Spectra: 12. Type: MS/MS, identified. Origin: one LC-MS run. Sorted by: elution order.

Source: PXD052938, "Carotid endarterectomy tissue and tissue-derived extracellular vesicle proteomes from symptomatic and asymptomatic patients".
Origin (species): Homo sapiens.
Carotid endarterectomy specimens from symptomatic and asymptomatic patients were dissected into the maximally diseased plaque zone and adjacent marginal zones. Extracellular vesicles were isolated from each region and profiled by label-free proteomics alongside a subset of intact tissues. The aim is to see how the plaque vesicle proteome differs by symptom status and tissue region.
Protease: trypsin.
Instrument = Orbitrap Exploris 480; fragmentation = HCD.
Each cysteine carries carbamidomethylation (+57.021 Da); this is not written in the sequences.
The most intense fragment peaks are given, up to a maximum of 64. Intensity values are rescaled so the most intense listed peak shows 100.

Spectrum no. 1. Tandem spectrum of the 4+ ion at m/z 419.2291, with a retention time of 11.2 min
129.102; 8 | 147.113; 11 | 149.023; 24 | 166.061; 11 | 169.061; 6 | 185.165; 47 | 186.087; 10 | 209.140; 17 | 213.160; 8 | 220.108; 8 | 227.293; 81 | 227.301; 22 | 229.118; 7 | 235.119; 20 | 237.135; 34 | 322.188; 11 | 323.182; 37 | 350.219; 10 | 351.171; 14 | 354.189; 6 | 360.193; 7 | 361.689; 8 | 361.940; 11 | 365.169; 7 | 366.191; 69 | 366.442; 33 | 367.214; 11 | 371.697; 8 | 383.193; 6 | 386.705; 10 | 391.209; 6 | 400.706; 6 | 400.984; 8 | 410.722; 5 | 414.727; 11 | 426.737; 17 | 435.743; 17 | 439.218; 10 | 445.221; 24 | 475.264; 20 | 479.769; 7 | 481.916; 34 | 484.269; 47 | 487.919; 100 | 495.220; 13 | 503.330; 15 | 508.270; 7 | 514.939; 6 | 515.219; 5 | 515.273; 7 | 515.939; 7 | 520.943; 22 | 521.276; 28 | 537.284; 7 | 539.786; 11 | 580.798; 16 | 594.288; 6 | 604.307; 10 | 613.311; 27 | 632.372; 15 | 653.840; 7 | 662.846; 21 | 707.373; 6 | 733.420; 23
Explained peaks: 129.102 y1-H2O; 147.113 y1; 185.165 a2; 209.140 int(VH-CO); 213.160 b2; 229.118 int(VE); 235.119 int(PH); 237.135 int(VH); 323.182 y8 3+; 350.219 b3; 354.189 b6 2+; 366.191 y12 4+; 366.442 y12 4+ isotope; 367.214 y6 2+; 414.727 parent-H2O 4+; 426.737 y7-H2O 2+; 435.743 y7 2+; 475.264 y8-H2O 2+; 484.269 y8 2+; 487.919 y12 3+; 495.220 int(HVEE); 503.330 y4; 520.943 y13 3+; 521.276 y13 3+ isotope; 539.786 y9-H2O 2+; 604.307 y10-H2O 2+; 613.311 y10 2+; 632.372 y5; 653.840 y11-H2O 2+; 662.846 y11 2+; 707.373 b6; 733.420 y6
Candidate sequences: {"LVHVEEPHTETVRK": "99%"}
Chemical formula: C73H120N22O23 | Explained intensity: 64% | Backbone bonds with an ion: 10 of 13 | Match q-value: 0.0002 | Source protein: Alpha-2-macroglobulin (A2M, P01023) | Residues: 720-733 | Observed mass: 1672.887 Da

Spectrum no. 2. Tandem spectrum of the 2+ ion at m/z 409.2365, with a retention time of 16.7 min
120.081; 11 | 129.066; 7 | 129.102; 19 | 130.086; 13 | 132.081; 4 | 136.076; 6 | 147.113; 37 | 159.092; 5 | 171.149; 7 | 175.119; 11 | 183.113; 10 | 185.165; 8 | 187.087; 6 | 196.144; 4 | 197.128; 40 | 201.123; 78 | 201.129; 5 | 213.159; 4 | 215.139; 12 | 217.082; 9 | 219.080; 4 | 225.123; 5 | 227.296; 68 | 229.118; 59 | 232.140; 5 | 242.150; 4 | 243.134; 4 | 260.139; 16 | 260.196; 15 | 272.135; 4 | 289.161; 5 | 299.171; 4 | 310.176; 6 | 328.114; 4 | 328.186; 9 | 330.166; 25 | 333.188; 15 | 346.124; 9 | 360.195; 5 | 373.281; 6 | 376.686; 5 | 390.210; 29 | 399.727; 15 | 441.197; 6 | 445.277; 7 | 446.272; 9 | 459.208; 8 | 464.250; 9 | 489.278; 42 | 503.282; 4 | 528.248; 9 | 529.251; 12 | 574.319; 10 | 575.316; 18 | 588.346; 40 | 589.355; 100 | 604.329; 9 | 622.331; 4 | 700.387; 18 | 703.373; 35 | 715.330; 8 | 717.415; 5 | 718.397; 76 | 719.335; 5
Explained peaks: 129.102 y1-H2O; 130.086 y1-NH3; 147.113 y1; 201.123 a2; 229.118 b2; 260.196 y2; 328.114 int(ESE-H2O); 330.166 int(SEL); 346.124 int(ESE); 373.281 y3; 459.208 int(ESEL); 589.355 y5; 700.387 y6-H2O; 718.397 y6
Candidate sequences: {"VESELIK": "95%"}
Chemical formula: C36H64N8O13 | Explained intensity: 44% | Backbone bonds with an ion: 5 of 6 | Observed mass: 816.458 Da

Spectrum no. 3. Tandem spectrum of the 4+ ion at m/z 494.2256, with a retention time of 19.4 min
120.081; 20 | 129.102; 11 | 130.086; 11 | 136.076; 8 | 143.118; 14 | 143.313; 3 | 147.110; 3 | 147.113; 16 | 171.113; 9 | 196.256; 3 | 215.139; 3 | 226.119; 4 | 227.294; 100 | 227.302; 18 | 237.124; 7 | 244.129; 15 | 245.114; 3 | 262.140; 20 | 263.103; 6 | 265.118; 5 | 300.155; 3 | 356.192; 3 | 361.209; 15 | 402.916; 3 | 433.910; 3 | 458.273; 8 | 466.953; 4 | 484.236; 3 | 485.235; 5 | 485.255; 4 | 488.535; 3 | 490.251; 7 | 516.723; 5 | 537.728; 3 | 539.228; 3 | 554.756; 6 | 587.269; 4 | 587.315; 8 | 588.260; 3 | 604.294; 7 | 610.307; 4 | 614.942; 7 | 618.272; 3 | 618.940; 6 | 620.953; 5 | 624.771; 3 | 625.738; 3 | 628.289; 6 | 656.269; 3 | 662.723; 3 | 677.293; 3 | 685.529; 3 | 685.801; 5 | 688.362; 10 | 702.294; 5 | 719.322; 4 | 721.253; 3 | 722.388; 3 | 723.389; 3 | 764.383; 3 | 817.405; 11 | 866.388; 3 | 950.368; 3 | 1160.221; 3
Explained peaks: 120.081 immonium F; 129.102 y1-H2O; 130.086 y1-NH3; 147.113 y1; 244.129 y2-H2O; 245.114 y2-NH3; 262.140 y2; 361.209 y3; 490.251 y4; 554.756 b9 2+; 587.269 y5-NH3; 604.294 y5; 628.289 b10 2+; 677.293 b11-NH3 2+; 685.801 b11 2+; 702.294 y6-NH3; 719.322 y6; 721.253 b6-NH3
Candidate sequences: {"NNHQEDKIEFDNEVDK": "99%"}
Chemical formula: C82H124N24O33 | Explained intensity: 33% | Backbone bonds with an ion: 7 of 15 | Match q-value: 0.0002 | Source protein: Receptor-type tyrosine-protein phosphatase C (PTPRC, P08575) | Residues: 1239-1254 | Observed mass: 1972.873 Da

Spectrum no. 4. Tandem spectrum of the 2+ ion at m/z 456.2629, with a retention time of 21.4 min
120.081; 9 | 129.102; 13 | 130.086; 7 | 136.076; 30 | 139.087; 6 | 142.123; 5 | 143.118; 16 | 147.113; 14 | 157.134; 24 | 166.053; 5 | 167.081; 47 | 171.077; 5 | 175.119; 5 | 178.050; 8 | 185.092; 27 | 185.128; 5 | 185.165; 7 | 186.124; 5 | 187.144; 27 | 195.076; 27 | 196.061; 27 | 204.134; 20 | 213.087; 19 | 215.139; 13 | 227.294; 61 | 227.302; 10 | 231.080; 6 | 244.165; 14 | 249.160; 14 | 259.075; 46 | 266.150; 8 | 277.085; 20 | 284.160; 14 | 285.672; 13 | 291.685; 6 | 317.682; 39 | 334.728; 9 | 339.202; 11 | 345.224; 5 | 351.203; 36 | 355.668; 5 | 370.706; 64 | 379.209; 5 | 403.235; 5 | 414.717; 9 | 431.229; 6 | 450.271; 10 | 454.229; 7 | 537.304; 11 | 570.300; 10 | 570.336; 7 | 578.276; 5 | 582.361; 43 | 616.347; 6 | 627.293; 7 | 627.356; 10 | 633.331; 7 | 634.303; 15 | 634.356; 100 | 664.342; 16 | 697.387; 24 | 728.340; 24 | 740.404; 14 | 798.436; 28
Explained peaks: 129.102 y1-H2O; 130.086 y1-NH3; 147.113 y1; 187.144 a2; 215.139 b2; 244.165 y2; 291.685 y5 2+; 582.361 y5; 697.387 y6; 798.436 y7
Candidate sequences: {"ITDPIQPK": "99%"}
Chemical formula: C41H70N10O13 | Explained intensity: 17% | Backbone bonds with an ion: 5 of 7 | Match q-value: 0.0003 | Source protein: Anoctamin-1 (ANO1, Q5XXA6) | Residues: 201-208 | Observed mass: 910.511 Da

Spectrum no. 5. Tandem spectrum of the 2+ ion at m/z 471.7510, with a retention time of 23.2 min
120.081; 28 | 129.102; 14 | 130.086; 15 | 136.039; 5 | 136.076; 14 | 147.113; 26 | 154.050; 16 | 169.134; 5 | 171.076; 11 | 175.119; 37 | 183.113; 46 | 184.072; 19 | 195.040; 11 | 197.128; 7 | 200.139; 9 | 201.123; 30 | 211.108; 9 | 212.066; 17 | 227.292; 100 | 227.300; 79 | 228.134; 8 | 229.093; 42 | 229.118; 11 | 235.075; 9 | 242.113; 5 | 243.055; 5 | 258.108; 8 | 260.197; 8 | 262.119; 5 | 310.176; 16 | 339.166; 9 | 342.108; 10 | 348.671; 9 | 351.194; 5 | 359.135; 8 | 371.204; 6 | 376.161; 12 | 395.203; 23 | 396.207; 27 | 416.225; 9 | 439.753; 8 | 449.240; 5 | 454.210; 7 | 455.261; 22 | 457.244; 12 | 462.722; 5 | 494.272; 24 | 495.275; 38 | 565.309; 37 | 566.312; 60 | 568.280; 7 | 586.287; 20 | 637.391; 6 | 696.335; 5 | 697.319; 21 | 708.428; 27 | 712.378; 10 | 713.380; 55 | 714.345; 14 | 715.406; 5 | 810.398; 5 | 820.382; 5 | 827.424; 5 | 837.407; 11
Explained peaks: 129.102 y1-H2O; 130.086 y1-NH3; 136.076 immonium Y; 147.113 y1; 171.076 b2-CH4SO; 235.075 b2; 242.113 b3-CH4SO; 260.197 y2; 439.753 parent-CH4SO 2+; 637.391 y5; 708.428 y6
Candidate sequences: {"SM[Oxidation]ATYILK": "90%"}
Chemical formula: C42H71N9O13S | Explained intensity: 13% | Backbone bonds with an ion: 4 of 7 | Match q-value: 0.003 | Source protein: Mechanosensitive cation channel TMEM63A (TMEM63A, O94886) | Residues: 358-365 | Observed mass: 941.487 Da
Further peaks fit a co-eluting peptide: NNFAVGYR, 2+, precursor 470.73. Ions: 175.119 y1; 229.093 b2; 376.161 b3; 395.203 y3; 494.272 y4; 565.309 y5; 712.378 y6

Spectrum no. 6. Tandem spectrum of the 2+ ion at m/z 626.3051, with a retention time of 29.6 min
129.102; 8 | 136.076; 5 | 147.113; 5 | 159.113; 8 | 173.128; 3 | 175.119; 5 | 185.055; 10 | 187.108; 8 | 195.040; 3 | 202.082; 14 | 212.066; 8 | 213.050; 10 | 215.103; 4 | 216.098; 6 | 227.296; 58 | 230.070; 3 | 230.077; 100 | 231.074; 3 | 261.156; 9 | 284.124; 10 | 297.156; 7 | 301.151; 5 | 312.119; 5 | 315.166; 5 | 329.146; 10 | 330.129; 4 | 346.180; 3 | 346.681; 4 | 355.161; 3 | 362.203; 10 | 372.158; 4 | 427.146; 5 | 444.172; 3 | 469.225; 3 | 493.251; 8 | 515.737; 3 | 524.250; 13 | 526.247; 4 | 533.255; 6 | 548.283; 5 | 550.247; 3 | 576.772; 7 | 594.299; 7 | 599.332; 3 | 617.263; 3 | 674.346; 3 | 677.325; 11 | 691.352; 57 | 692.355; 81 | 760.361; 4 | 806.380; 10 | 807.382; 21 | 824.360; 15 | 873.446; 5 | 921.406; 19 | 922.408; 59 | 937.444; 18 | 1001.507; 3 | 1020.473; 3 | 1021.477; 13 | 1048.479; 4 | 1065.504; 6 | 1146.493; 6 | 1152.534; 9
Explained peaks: 129.102 y1-H2O; 147.113 y1; 159.113 a2; 187.108 b2; 261.156 y2; 297.156 b3-H2O; 315.166 b3; 362.203 y3; 469.225 y7 2+; 524.250 y8-H2O 2+; 533.255 y8 2+; 548.283 y4; 576.772 y9 2+; 677.325 y5; 760.361 y6-CH4SO; 824.360 y6; 873.446 y7-CH4SO; 937.444 y7; 1001.507 y8-CH4SO; 1048.479 y8-NH3; 1065.504 y8; 1152.534 y9
Candidate sequences: {"VSQLM[Oxidation]EWTNK": "99%"}
Chemical formula: C54H86N14O18S | Explained intensity: 22% | Backbone bonds with an ion: 9 of 9 | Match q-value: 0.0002 | Source protein: Dolichyl-diphosphooligosaccharide--protein glycosyltransferase subunit MAGT1 (MAGT1, Q9H0U3) | Residues: 41-50 | Observed mass: 1250.596 Da

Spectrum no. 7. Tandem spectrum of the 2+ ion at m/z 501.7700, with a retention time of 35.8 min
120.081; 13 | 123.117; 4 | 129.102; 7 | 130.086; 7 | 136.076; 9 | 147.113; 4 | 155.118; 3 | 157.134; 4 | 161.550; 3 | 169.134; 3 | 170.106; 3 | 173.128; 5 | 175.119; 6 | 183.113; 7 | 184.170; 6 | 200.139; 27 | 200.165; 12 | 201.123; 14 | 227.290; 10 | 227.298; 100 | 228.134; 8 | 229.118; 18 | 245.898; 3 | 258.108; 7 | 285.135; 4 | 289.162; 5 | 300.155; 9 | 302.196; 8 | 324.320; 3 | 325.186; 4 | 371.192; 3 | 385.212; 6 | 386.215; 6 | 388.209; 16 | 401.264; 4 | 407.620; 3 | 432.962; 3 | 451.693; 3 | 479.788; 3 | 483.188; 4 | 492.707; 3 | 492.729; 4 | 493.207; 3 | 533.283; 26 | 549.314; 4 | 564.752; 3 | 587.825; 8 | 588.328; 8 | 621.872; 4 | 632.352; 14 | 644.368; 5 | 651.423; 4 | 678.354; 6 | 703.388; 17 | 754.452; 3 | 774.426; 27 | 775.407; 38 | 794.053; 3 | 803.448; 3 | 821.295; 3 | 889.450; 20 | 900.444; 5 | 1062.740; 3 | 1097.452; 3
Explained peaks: 120.081 immonium F; 175.119 y1; 201.123 a2; 229.118 b2; 258.108 int(DAA); 300.155 b3; 371.192 b4; 386.215 y3; 533.283 y4; 632.352 y5; 703.388 y6; 774.426 y7; 889.450 y8
Candidate sequences: {"IDAAVFNPR": "98%"}
Chemical formula: C45H71N13O13 | Explained intensity: 31% | Backbone bonds with an ion: 7 of 8 | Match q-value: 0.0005 | Source protein: Macrophage metalloelastase (MMP12, P39900) | Residues: 380-388 | Observed mass: 1001.525 Da

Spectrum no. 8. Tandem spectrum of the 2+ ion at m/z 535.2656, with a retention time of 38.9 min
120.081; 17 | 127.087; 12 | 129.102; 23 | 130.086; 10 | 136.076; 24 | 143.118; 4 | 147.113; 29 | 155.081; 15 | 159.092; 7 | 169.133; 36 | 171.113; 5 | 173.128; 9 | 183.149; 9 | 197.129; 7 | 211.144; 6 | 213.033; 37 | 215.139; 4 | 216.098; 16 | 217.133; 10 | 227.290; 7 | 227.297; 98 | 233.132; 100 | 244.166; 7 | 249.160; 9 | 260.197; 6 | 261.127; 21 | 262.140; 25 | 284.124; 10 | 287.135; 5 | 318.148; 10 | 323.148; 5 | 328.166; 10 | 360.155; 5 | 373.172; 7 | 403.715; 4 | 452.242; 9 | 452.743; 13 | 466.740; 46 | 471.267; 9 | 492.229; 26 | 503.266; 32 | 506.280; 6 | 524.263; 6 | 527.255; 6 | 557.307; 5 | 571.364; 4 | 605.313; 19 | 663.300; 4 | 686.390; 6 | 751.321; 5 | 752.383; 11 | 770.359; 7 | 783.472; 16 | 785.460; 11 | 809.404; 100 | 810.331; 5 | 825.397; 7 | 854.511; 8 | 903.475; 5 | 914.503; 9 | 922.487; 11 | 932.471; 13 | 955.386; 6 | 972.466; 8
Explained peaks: 120.081 immonium F; 129.102 y1-H2O; 130.086 y1-NH3; 147.113 y1; 197.129 b2-CH4SO; 233.132 a2; 261.127 b2; 262.140 y2; 318.148 b3; 373.172 y3-H2O; 452.743 y8-H2O 2+; 492.229 y4; 503.266 parent-CH4SO 2+; 605.313 y5; 752.383 y6; 809.404 y7; 922.487 y8
Candidate sequences: {"M[Oxidation]IGFLTEDK": "99%"}
Chemical formula: C47H76N10O16S | Explained intensity: 45% | Backbone bonds with an ion: 7 of 8 | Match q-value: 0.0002 | Source protein: T-cell surface glycoprotein CD3 gamma chain (CD3G, P09693) | Residues: 61-69 | Observed mass: 1068.517 Da

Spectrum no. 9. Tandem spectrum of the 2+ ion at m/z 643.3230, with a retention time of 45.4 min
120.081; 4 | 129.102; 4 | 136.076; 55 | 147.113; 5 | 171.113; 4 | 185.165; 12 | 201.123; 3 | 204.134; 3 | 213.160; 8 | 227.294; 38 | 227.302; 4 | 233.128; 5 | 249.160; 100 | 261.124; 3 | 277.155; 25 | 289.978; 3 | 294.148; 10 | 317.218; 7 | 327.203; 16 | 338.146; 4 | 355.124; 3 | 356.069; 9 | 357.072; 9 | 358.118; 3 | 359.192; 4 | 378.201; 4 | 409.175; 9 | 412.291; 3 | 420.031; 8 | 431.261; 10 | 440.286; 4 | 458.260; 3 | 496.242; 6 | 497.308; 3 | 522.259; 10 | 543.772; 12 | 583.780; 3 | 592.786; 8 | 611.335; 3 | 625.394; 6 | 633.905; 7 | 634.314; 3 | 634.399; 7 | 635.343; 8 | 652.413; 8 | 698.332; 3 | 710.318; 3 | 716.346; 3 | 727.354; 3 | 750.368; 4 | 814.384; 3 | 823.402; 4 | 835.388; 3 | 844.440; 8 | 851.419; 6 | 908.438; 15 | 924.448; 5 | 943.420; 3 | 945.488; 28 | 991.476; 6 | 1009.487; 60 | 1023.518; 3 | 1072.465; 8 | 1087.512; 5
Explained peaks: 129.102 y1-H2O; 136.076 immonium Y; 147.113 y1; 249.160 a2; 277.155 b2; 294.148 y2; 378.201 b3; 409.175 y3; 458.260 y4-CH4SO; 496.242 y9-H2O 2+; 522.259 y4; 634.314 parent-H2O 2+; 635.343 y5; 750.368 y6; 844.440 y8-CH4SO; 851.419 y7; 908.438 y8; 945.488 y9-CH4SO; 991.476 y9-H2O; 1009.487 y9
Candidate sequences: {"YITGTDILDM[Oxidation]K": "99%"}
Chemical formula: C56H92N12O20S | Explained intensity: 58% | Backbone bonds with an ion: 9 of 10 | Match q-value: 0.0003 | Source protein: Transmembrane emp24 domain-containing protein 5 (TMED5, Q9Y3A6) | Residues: 142-152 | Observed mass: 1284.631 Da
Further peaks fit a co-eluting peptide: TPYTIM[Oxidation]FGPDK, 2+, precursor 643.31. Ions: 359.192 y3; 710.318 y6; 823.402 y7; 924.448 y8; 1087.512 y9

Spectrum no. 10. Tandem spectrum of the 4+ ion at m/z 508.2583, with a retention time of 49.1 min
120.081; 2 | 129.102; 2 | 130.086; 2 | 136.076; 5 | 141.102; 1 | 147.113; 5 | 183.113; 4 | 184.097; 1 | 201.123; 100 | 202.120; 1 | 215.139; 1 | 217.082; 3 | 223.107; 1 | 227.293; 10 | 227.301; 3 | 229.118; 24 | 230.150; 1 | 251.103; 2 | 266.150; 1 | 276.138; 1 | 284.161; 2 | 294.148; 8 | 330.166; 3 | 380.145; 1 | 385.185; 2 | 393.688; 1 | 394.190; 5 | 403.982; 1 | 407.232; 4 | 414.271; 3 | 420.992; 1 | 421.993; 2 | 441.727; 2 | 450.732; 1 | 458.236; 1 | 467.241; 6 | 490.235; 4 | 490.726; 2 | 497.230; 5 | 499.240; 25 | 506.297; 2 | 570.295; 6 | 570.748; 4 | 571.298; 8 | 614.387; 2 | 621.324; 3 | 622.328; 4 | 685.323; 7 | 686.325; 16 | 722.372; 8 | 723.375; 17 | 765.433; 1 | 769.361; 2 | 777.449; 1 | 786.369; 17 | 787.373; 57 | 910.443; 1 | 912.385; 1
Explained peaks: 120.081 immonium F; 129.102 y1-H2O; 130.086 y1-NH3; 136.076 immonium Y; 147.113 y1; 414.271 y4; 497.230 b9 2+; 570.748 b10 2+; 614.387 y6; 777.449 y7
Candidate sequences: {"SHEFHAINGM[Oxidation]IYSLPGLK": "90%"}
Chemical formula: C92H140N24O26S | Explained intensity: 8% | Backbone bonds with an ion: 6 of 17 | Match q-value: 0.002 | Source protein: Coagulation factor V (F5, P12259) | Residues: 1802-1819 | Observed mass: 2029.004 Da

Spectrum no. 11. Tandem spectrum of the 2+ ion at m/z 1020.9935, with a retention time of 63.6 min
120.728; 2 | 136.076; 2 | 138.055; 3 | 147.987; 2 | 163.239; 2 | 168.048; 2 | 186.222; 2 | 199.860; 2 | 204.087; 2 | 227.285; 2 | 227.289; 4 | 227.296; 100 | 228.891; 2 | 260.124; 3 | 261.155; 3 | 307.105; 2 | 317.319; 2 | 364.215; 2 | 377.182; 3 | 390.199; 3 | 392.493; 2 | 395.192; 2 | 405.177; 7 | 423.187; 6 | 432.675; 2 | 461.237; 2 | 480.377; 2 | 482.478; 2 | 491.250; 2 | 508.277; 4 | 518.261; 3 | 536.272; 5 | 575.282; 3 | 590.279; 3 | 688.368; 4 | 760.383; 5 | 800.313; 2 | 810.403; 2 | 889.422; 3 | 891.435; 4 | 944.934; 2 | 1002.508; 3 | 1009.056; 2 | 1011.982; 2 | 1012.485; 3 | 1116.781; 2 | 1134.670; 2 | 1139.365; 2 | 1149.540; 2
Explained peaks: 136.076 immonium Y; 260.124 b3; 261.155 y2; 390.199 y3; 395.192 a4; 405.177 b4-H2O; 423.187 b4; 461.237 y4; 508.277 a5; 518.261 b5-H2O; 536.272 b5; 575.282 y10 2+; 590.279 y5; 688.368 b7-H2O; 760.383 y7; 889.422 y8; 891.435 y16 2+; 1002.508 y9; 1011.982 parent-H2O 2+; 1012.485 parent-NH3 2+; 1149.540 y10
Candidate sequences: {"TGTYIGIDAM[Oxidation]LEGLEAENK": "99%"}
Chemical formula: C87H141N21O33S | Explained intensity: 33% | Backbone bonds with an ion: 11 of 18 | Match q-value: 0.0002 | Source protein: Receptor-type tyrosine-protein phosphatase C (PTPRC, P08575) | Residues: 860-878 | Observed mass: 2039.972 Da

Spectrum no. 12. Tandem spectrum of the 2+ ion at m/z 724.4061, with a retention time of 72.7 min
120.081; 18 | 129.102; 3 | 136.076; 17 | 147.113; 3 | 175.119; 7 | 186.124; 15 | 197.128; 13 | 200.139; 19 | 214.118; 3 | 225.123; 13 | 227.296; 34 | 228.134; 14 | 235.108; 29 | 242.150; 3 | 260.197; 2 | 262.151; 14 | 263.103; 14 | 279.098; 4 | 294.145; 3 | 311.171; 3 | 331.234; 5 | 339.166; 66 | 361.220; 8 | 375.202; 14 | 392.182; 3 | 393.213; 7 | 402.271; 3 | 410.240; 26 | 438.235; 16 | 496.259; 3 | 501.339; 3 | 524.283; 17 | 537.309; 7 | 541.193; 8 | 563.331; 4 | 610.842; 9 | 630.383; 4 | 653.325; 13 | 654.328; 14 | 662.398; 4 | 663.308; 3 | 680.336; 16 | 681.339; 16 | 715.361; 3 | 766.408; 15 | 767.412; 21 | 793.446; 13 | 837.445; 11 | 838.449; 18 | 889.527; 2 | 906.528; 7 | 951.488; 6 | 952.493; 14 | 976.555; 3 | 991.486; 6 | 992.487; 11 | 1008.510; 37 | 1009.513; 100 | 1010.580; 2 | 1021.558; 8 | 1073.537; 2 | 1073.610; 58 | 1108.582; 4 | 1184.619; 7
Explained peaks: 120.081 immonium F; 175.119 y1; 200.139 a2; 228.134 b2; 375.202 b3; 537.309 y10 2+; 563.331 y5; 610.842 y11 2+; 662.398 y6; 889.527 y8; 976.555 y9; 1073.610 y10
Candidate sequences: {"NLFPSNLVVAAFR": "99%"}
Chemical formula: C68H106N18O17 | Explained intensity: 19% | Backbone bonds with an ion: 7 of 12 | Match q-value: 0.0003 | Source protein: Neutral amino acid transporter A (SLC1A4, P43007) | Residues: 177-189 | Observed mass: 1446.798 Da